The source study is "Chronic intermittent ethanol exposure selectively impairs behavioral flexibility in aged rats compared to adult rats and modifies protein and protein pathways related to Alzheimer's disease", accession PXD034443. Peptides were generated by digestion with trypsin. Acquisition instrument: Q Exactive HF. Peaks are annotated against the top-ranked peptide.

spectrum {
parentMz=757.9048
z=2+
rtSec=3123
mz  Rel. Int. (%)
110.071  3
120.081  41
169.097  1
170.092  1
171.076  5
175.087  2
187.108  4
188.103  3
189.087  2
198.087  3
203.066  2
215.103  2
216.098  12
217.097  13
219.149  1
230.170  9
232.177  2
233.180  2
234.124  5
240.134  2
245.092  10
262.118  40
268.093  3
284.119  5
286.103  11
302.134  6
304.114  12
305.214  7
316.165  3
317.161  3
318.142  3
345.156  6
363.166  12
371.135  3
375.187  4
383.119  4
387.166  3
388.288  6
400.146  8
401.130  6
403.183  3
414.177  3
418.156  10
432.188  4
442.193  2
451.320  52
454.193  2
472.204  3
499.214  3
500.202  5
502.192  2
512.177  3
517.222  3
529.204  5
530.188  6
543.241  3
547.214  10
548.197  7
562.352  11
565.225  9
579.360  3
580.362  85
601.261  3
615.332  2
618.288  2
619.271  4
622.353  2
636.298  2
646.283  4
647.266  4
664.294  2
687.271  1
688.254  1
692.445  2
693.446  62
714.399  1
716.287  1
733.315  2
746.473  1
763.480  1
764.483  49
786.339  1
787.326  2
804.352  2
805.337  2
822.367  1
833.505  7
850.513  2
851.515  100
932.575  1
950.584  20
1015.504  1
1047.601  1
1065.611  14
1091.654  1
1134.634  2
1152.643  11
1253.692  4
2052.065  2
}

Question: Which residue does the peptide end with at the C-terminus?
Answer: Lysine [K].

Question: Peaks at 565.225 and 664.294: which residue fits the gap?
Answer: Difference 99.069, in line with valine (V) (residue mass 99.068).

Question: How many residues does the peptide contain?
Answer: It has 11 residues.

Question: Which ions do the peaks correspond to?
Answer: 451.32 [y1], 580.36 [y2], 693.45 [y3], 764.48 [y4], 851.52 [y5], 950.58 [y6], 1065.61 [y7], 1152.64 [y8], 1253.69 [y9], 262.12 [b2], 363.17 [b3], 565.23 [b5], 664.29 [b6], 822.37 [b8], 562.35 [y2-H2O], 746.47 [y4-H2O], 833.51 [y5-H2O], 932.58 [y6-H2O], 1047.60 [y7-H2O], 1134.63 [y8-H2O], 245.09 [b2-NH3], 345.16 [b3-H2O], 432.19 [b4-H2O], 547.21 [b5-H2O], 548.20 [b5-NH3], 646.28 [b6-H2O], 647.27 [b6-NH3], 733.32 [b7-H2O], 804.35 [b8-H2O], 805.34 [b8-NH3], 234.12 [a2], 636.30 [a6], 169.10 [int(VS-H2O)], 171.08 [int(TS-H2O)], 187.11 [int(VS)], 188.10 [int(NT-CO)], 189.09 [int(TS)], 198.09 [int(NT-H2O)], 203.07 [int(SD)], 215.10 [int(DV)], 216.10 [int(NT)], 286.10 [int(TSD-H2O)], 302.13 [int(SDV)], 304.11 [int(TSD)], 403.18 [int(TSDV)], 418.16 [int(NTSD)], 120.08 [imm(F)], 305.21 [whole tag]

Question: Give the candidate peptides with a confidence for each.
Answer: FNTSDVSAIEK[+304.2071]
P(correct): 99%

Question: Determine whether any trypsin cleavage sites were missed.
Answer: No.